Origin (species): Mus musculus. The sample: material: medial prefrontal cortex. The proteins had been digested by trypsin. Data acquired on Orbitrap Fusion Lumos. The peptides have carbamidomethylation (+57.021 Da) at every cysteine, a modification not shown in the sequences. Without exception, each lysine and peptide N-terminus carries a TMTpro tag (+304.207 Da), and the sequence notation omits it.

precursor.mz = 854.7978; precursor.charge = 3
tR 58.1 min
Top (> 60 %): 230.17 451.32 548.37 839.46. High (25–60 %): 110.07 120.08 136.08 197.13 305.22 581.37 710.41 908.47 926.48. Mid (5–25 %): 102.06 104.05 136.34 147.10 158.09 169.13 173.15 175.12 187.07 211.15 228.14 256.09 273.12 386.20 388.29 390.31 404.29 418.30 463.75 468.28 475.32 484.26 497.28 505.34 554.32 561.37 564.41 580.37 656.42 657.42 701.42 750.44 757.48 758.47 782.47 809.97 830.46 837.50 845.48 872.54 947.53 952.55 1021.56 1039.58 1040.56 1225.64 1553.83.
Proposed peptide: YIEESIGESANLLGAMEK [99%]
Modified residues: only the fixed ones
Chemical formula: C100[13C]14H186N22[15N]4O37S
Precursor mass error: +6.7 ppm
Protein match: Vesicular glutamate transporter 2 (Slc17a6, Q8BLE7)
Protein's organism: Mus musculus
Order not shown by the fragments: G7-E8, S9-L12, L13-M16
Ion assignments: 451.32 = y1 | 580.37 = y2 | 952.55 = y6 | 468.28 = b1 | 581.37 = b2 | 710.41 = b3 | 839.46 = b4 | 926.48 = b5 | 1039.58 = b6 | 1225.64 = b8 | 908.47 = b5-H2O | 1021.56 = b6-H2O | 273.12 = int. SAN | 102.06 = Imm-E | 104.05 = Imm-M | 136.08 = Imm-Y | 305.22 = cleaved tag